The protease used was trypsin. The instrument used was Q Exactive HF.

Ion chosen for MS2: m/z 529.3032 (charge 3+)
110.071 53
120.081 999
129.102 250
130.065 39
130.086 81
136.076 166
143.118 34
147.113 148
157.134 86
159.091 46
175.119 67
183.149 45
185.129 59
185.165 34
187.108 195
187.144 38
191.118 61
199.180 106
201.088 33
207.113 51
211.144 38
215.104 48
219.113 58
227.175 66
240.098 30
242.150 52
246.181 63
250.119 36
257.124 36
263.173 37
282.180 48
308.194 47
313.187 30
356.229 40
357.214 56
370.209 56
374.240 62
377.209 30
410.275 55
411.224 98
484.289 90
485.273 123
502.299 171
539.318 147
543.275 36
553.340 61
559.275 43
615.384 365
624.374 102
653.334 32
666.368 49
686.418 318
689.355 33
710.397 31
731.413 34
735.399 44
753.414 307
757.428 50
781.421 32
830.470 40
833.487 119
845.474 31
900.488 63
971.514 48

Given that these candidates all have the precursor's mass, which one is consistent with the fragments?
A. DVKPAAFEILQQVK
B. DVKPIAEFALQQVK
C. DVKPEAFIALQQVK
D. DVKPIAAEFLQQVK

B: DVKPIAEFALQQVK. The b and y ions that match come to 8 for A, 15 for B, 10 for C and 10 for D.

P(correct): 0.99
Matched peaks: F immonium 120.081; y1-18 129.102; y1-17 130.086; y1 147.113; internal IA-28 157.134; internal PI-28 183.149; internal IA 185.129; a2 187.108; internal FA-28 191.118; internal AE 201.088; internal PI 211.144; b2 215.104; internal FA 219.113; internal LQ 242.150; y2 246.181; internal QQ 257.124; internal PIA 282.180; y5^2+ 308.194; internal ALQ 313.187; y3-18 356.229; y3-17 357.214; internal LQQ 370.209; y3 374.240; b7^2+ 377.209; internal KPIA 410.275; internal PIAE 411.224; y4-18 484.289; y4-17 485.273; y4 502.299; b5 553.340; y5 615.384; b6 624.374; y6 686.418; b7-18 735.399; b7 753.414; y7 833.487; b8 900.488; b9 971.514